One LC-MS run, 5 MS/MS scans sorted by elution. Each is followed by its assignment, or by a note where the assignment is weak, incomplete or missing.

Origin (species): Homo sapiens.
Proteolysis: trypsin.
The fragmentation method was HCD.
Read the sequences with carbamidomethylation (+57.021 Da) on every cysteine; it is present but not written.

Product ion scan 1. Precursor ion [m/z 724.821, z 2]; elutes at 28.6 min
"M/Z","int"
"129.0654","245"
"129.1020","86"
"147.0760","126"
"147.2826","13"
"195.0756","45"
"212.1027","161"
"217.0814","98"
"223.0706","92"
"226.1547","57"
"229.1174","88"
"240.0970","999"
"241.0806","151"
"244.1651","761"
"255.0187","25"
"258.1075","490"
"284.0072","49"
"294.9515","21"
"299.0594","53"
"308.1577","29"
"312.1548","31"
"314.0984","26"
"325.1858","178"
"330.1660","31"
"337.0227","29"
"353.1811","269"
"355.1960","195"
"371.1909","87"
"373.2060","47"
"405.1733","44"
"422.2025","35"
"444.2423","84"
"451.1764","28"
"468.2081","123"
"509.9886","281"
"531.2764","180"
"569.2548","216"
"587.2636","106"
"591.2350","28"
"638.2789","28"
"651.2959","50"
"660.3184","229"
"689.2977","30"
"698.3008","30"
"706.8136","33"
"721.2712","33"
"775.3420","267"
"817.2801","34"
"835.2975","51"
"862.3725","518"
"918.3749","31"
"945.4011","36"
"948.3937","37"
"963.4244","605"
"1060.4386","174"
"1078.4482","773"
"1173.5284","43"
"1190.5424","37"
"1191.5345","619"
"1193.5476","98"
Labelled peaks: y2 +PK (244.17), y3 +E (373.21), y4 +A (444.24), y5 +S (531.28), y6 +E (660.32), y7 +N[Deamidated] (775.34), y8 +S (862.37), y9 +T (963.42), y10 +D (1078.45), y11 +L (1191.53), b2 +EQ (258.11), b3 +L (371.19), b5 +DT (587.26), b8 +SN[Deamidated]E (918.37), y1-18 (129.10), y2-18 (226.15), y3-18 (355.20), y9-18 (945.40), y10-18 (1060.44), y11-18 (1173.53), y12-18^2+ (651.30), b2-18 (240.10), b2-17 (241.08), b3-18 (353.18), b4-18 (468.21), b5-18 (569.25), int DT (217.08), int LD (229.12), int LDT-18 (312.15), int LDT (330.17)
Assignment: EQLDTSN[Deamidated]ESAEPK
Posterior probability: 0.99
PTMs: deamidation on N7

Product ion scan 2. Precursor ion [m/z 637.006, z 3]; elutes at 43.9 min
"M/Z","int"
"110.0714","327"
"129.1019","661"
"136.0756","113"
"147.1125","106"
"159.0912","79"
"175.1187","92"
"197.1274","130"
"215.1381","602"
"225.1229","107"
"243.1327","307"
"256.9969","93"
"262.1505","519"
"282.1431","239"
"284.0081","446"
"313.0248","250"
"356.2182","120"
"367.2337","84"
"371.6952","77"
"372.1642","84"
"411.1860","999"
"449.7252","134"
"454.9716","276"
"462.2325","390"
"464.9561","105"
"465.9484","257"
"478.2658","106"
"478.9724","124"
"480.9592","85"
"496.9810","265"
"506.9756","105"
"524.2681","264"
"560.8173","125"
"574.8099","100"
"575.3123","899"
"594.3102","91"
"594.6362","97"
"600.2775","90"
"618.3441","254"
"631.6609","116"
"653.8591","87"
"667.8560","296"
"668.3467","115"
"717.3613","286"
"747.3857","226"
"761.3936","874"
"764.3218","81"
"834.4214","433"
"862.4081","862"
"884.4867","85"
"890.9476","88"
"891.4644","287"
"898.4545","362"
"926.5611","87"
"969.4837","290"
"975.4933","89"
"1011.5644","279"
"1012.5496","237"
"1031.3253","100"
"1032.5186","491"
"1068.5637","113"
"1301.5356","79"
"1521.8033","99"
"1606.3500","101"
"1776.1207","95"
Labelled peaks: y1 +R (175.12), y2 +S (262.15), y4 +AE (462.23), y5 +I (575.31), y6 +W (761.39), y7 +H (898.45), y7^2+ (449.73), y8 +A (969.48), y9 +V (1068.56), y12^2+ +HEV (717.36), y14^2+ +YA (834.42), y15^2+ +L (890.95), y15^3+ (594.31), b6^2+ (371.70), b9 +VVA (1011.56), b10^2+ +H (574.81), b11^2+ +W (667.86), int YAH (372.16), imm H (110.07), imm Y (136.08), imm W (159.09)
Assignment: KLYAHEVVAHWIAESR
Posterior probability: 0.99
PTMs: none

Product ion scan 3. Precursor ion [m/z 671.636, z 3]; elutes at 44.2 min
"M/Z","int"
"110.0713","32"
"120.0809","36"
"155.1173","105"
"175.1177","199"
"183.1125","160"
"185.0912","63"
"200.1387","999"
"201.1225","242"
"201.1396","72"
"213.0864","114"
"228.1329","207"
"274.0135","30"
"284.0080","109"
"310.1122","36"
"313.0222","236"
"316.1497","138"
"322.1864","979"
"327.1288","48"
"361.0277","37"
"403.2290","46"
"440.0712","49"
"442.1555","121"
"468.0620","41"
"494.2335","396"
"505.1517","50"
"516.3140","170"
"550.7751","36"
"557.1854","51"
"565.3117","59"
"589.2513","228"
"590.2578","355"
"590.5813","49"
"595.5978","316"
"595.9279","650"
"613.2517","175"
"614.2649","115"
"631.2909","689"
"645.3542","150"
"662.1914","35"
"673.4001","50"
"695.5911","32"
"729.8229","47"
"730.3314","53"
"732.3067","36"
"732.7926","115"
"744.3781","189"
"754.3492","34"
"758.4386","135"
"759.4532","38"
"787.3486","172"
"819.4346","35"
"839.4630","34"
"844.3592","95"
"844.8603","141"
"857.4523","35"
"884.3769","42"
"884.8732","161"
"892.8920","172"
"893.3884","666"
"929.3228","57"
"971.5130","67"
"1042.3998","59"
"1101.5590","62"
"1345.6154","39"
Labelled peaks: y1 +R (175.12), y2 +F (322.19), y4 +GD (494.23), y5 +H (631.29), y5^2+ (316.15), y6 +I (744.38), y7 +L (857.45), y8 +N (971.51), y9^2+ +E (550.78), y12^2+ +DN[Deamidated]E (730.33), y13^2+ +N (787.35), y14^2+ +D (844.86), y15^2+ +P (893.39), y15^3+ (595.93), b2 +NL (228.13), b9 (1042.40), y5-17 (614.26), y7-18 (839.46), y15-18^2+ (884.38), y15-17^2+ (884.87), a2 (200.14), int PD-28 (185.09), int PD (213.09), int HGD (310.11), int PDN (327.13), int PDND (442.16), int PDNDN[Deamidated] (557.19), imm H (110.07), imm F (120.08), a2 13C (201.14)
Assignment: NLPDNDN[Deamidated]EENLIHGDFR
Posterior probability: 0.55
Competing matches: NLPDN[Deamidated]DNEENLIHGDFR - 0.45
The fragments leave the site open.

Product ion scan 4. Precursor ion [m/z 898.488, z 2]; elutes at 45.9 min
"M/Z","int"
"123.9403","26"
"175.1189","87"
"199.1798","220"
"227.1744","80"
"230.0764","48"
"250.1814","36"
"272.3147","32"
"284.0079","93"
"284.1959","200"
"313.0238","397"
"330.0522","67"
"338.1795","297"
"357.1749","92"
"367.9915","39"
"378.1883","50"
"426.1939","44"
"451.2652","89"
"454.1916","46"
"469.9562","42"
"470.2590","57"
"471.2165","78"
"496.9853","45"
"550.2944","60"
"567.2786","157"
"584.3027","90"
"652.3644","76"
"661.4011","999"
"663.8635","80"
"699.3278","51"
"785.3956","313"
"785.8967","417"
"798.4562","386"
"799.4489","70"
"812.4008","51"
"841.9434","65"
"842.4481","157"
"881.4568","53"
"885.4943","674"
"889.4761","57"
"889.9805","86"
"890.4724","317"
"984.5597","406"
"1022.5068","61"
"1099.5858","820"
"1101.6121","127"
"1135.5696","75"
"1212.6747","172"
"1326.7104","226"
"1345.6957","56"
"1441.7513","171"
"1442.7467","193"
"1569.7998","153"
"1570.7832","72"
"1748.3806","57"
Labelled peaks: y1 +R (175.12), y2 +Y (338.18), y3 +I (451.27), y5 +PI (661.40), y6 +H (798.46), y7 +S (885.49), y8 +V (984.56), y9 +D (1099.59), y9^2+ (550.29), y10 +I (1212.67), y11 +N (1326.71), y11^2+ (663.86), y12 +D (1441.75), y14 +GA (1569.80), y14^2+ (785.40), y15^2+ +L (841.94), b2 +IL (227.17), b3 +G (284.20), b5 +AD (470.26), b6 +N (584.30), b8 +ID (812.40), b11 +VSH (1135.57), b13 +PI (1345.70), b6-17 (567.28), a2 (199.18), p-18^2+ (889.48), p-17^2+ (889.98), int DN (230.08), int LGAD (357.17), y14^2+ 13C (785.90), y12 13C (1442.75)
Assignment: ILGADNIDVSHPIIYR
Posterior probability: 0.99
PTMs: none

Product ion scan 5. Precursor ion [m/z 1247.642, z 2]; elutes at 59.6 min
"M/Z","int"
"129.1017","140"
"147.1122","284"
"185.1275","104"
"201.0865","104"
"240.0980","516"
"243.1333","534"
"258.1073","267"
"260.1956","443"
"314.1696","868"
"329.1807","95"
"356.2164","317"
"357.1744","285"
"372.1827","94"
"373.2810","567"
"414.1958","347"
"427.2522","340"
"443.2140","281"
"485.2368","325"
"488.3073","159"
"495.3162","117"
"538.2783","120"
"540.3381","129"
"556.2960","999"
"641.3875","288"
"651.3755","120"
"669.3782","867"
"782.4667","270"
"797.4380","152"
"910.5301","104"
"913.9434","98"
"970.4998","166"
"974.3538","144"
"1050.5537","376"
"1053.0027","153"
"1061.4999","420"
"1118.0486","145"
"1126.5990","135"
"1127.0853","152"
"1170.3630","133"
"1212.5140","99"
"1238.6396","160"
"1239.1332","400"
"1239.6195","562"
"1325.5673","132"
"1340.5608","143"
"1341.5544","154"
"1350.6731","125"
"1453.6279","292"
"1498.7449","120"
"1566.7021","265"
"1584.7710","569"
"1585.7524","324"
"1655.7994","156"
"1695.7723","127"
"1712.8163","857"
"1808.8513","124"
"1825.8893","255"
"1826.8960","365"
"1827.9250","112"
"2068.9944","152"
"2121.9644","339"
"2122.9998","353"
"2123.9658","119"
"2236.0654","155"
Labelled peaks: y1 +K (147.11), y2 +I (260.20), y3 +I (373.28), y4 +D (488.31), y5 +Y (651.38), y8 +REN (1050.55), y11 +AND (1350.67), y13 +SF (1584.77), y14 +A (1655.80), y15 +G (1712.82), y16 +L (1825.89), b2 +IE (243.13), b3 +A (314.17), b4 +L (427.25), b5 +E (556.30), b6 +L (669.38), b7 +L (782.47), b9 +GA (910.53), b19^2+ (1061.50), b20^2+ +I (1118.05), y1-18 (129.10), y15-17 (1695.77), y16-17 (1808.85), b5-18 (538.28), b17-17 (1826.90), b17-17^2+ (913.94), b19-17^2+ (1053.00), a6 (641.39), p-18^2+ (1238.64), p-17^2+ (1239.13), int AL (185.13), int EA (201.09), int LGAS (329.18), int LEL (356.22), int EALE (443.21)
Assignment: IEALELLGASFANDRENYDIIK
Posterior probability: 0.99
PTMs: none